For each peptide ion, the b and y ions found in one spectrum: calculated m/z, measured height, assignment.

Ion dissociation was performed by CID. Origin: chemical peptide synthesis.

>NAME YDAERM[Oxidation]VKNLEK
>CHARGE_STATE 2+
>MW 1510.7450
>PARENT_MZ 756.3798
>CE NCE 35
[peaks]
* 276.155[0.05] y2
* 279.098[0.04] b2
* 350.135[0.06] b3
* 389.239[0.16] y3
* 391.661[0.01] b6++
* 439.244[0.03] y7++
* 441.195[0.01] b7++
* 479.177[0.05] b4
* 503.282[0.20] y4
* 505.242[0.01] b8++
* 517.295[0.05] y8++
* 562.264[0.06] b9++
* 581.816[0.03] y9++
* 617.335[1.00] y10++
* 618.806[0.11] b10++
* 631.377[0.09] y5
* 635.278[0.06] b5
* 674.848[0.20] y11++
* 683.327[0.42] b11++
* 730.446[0.05] y6
* 782.314[0.04] b6
* 877.481[0.03] y7
* 881.382[0.22] b7
* 1009.477[0.19] b8
* 1033.582[0.03] y8
* 1123.520[0.08] b9
* 1236.604[0.10] b10
* 1365.647[0.06] b11

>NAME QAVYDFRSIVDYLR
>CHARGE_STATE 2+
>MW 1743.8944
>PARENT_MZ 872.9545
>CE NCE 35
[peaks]
* 451.266[0.82] y3
* 566.293[0.04] y4
* 577.262[0.02] b5
* 584.827[1.00] y9++
* 642.341[0.03] y10++
* 665.362[0.04] y5
* 723.872[0.01] y11++
* 773.407[0.03] y12++
* 778.446[0.03] y6
* 808.925[0.02] y13++
* 865.478[0.76] y7
* 880.431[0.01] b7
* 967.463[0.01] b8
* 1168.647[0.11] y9
* 1179.616[0.03] b10
* 1294.643[0.60] b11
* 1457.706[0.02] b12
* 1570.790[0.04] b13

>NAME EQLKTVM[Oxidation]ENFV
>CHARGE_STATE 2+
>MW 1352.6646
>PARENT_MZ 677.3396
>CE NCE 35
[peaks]
* 258.108[0.02] b2
* 265.155[0.07] y2
* 371.193[0.02] b3
* 379.198[0.02] y3
* 492.247[0.01] y8++
* 499.287[0.02] b4
* 508.240[0.05] y4
* 545.266[0.08] b9++
* 548.789[0.02] y9++
* 600.335[0.06] b5
* 612.818[0.04] y10++
* 618.800[1.00] b10++
* 655.276[0.18] y5
* 699.404[0.04] b6
* 754.344[0.02] y6
* 846.439[0.05] b7
* 855.392[0.08] y7
* 975.482[0.06] b8
* 983.487[0.06] y8
* 1089.525[0.10] b9
* 1096.571[0.04] y9

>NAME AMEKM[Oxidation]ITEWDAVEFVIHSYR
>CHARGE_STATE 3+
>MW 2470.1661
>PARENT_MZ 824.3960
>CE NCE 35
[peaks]
* 281.640[0.04] y4++
* 332.127[0.09] b3
* 338.182[0.16] y2
* 360.675[0.02] b6++
* 387.716[0.04] y6++
* 411.198[0.02] b7++
* 425.214[0.42] y3
* 460.222[0.07] b4
* 461.251[0.24] y7++
* 475.720[0.02] b8++
* 525.772[0.11] y8++
* 562.273[0.96] y4
* 568.759[0.07] b9++
* 575.306[0.13] y9++
* 607.258[0.09] b5
* 610.825[0.20] y10++
* 626.273[0.22] b10++
* 661.791[0.20] b11++
* 668.338[0.11] y11++
* 675.357[0.93] y5
* 711.326[0.20] b12++
* 720.342[0.29] b6
* 761.378[0.29] y12++
* 774.426[0.56] y6
* 775.847[0.16] b13++
* 849.381[0.16] b14++
* 876.423[0.53] y14++
* 898.915[0.11] b15++
* 921.494[0.82] y7
* 932.965[0.31] y15++
* 950.432[0.44] b8
* 955.457[0.07] b16++
* 1006.483[0.69] y16++
* 1023.987[0.51] b17++
* 1050.537[1.00] y8
* 1067.503[0.16] b18++
* 1070.530[0.22] y17++
* 1135.052[0.13] y18++
* 1136.511[0.20] b9
* 1149.035[0.07] b19++
* 1149.605[0.29] y9
* 1200.572[0.02] y19++
* 1220.642[0.16] y10
* 1251.538[0.18] b10
* 1322.576[0.16] b11
* 1335.669[0.09] y11
* 1421.644[0.09] b12
* 1521.749[0.02] y12
* 1550.687[0.07] b13
* 1697.755[0.02] b14
* 1909.907[0.02] b16

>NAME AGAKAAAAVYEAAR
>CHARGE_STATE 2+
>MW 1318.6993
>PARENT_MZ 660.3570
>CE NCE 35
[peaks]
* 200.103[0.04] b3
* 271.158[0.03] b7++
* 317.193[0.06] y3
* 328.198[0.11] b4
* 356.211[0.02] b9++
* 399.235[0.23] b5
* 425.725[0.01] y8++
* 446.236[0.07] y4
* 470.272[0.20] b6
* 496.762[0.01] y10++
* 541.309[0.23] b7
* 560.809[0.29] y11++
* 596.328[0.08] y12++
* 609.299[0.29] y5
* 612.346[0.13] b8
* 624.838[0.05] y13++
* 708.367[0.30] y6
* 711.415[0.15] b9
* 779.405[0.56] y7
* 850.442[0.72] y8
* 874.478[0.04] b10
* 921.479[1.00] y9
* 992.516[0.91] y10
* 1003.521[0.05] b11
* 1074.558[0.02] b12
* 1120.611[0.02] y11
* 1145.595[0.03] b13

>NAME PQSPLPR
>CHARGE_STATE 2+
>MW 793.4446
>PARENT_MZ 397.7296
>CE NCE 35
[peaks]
* 226.119[0.50] b2
* 272.172[0.04] y2
* 313.151[0.23] b3
* 349.203[0.02] y6++
* 482.309[0.33] y4
* 523.287[0.02] b5
* 569.341[1.00] y5
* 697.399[0.08] y6

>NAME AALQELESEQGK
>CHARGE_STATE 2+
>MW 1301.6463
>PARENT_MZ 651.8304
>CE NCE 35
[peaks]
* 204.134[0.08] y2
* 256.166[0.09] b3
* 332.193[0.14] y3
* 339.159[0.02] y6++
* 384.224[0.13] b4
* 395.701[0.01] y7++
* 461.235[0.23] y4
* 513.267[0.29] b5
* 524.251[0.27] y9++
* 548.267[0.81] y5
* 580.793[1.00] y10++
* 616.312[0.06] y11++
* 626.351[0.39] b6
* 677.310[0.76] y6
* 755.393[0.46] b7
* 790.394[0.79] y7
* 842.425[0.16] b8
* 919.437[0.89] y8
* 971.468[0.17] b9
* 1047.495[0.36] y9
* 1099.527[0.30] b10
* 1156.548[0.08] b11
* 1160.579[0.05] y10

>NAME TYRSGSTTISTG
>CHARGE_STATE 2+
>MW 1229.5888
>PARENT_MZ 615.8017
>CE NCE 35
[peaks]
* 177.087[0.03] y2
* 264.119[0.21] y3
* 265.118[0.02] b2
* 377.203[0.04] y4
* 421.219[0.07] b3
* 427.704[0.05] b8++
* 478.251[0.05] y5
* 484.246[0.10] b9++
* 508.251[0.03] b4
* 527.762[0.21] b10++
* 565.273[0.06] b5
* 578.286[0.25] b11++
* 579.298[0.05] y6
* 652.305[0.03] b6
* 753.353[0.06] b7
* 810.384[0.06] y9
* 854.400[0.16] b8
* 966.485[0.06] y10
* 967.484[1.00] b9
* 1054.516[0.24] b10